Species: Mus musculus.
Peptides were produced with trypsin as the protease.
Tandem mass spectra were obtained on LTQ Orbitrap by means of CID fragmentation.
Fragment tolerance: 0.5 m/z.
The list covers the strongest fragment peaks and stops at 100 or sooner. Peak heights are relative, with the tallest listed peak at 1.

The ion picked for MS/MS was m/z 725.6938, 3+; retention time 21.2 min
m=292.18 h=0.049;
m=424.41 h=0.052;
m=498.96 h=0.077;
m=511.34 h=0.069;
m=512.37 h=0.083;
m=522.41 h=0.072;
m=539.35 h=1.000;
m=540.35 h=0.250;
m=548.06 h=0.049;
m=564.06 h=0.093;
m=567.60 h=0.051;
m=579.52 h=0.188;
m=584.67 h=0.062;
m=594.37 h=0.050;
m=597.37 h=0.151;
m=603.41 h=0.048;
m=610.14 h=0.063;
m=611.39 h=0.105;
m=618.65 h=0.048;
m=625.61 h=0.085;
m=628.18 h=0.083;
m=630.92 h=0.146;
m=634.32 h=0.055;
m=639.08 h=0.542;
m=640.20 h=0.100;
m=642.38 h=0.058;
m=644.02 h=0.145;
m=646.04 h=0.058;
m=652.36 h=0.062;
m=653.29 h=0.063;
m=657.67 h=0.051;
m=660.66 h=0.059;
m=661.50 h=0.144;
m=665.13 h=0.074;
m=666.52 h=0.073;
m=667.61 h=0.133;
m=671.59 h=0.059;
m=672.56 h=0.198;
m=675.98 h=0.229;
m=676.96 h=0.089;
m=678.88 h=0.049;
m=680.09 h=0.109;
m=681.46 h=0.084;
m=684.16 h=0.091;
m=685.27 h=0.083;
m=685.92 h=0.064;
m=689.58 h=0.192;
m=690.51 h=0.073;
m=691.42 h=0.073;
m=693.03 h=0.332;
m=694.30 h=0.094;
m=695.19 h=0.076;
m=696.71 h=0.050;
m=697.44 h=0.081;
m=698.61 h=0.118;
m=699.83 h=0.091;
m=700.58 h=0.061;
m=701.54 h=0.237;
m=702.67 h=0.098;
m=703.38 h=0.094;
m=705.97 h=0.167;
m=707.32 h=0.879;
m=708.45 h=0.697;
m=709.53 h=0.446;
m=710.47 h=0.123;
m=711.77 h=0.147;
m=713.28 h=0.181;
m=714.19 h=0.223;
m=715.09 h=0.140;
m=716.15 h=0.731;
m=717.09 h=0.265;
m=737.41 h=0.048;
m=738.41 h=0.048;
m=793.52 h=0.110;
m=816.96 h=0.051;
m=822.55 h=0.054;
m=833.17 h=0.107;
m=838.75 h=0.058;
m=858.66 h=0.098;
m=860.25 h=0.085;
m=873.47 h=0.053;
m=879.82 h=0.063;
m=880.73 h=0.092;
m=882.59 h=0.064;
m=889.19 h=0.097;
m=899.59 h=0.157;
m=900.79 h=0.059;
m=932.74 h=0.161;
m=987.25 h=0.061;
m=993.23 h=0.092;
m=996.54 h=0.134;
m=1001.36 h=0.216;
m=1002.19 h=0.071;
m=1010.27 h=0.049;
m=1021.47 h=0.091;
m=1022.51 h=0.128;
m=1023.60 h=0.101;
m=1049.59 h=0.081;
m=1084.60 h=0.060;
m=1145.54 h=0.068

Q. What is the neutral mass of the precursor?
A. 2174.060 Da. Working: subtract the proton mass 1.00728 from the m/z, then multiply by 3.

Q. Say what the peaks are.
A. y4 511.34, y6 +PE 737.41, y9 +PSQ 1049.59, y11^2 +AR 639.08, y12^2 +E 703.38, y16^2 889.19, b6 713.28, b8 +GE 899.59, b10^2 +AR 564.06, b15^2 833.17, b17^2 +AQ 932.74

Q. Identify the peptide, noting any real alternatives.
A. {"RLEQGEGEARPSQPEAQHR": "secure"}

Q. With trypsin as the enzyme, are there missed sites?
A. 1 altogether: after R1.

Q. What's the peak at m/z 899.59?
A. The ion at m/z 899.59 is b8, corresponding to the first 8 residues (RLEQGEGE), charge 1+.

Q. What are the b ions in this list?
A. b6, b8, b10, b15 and b17.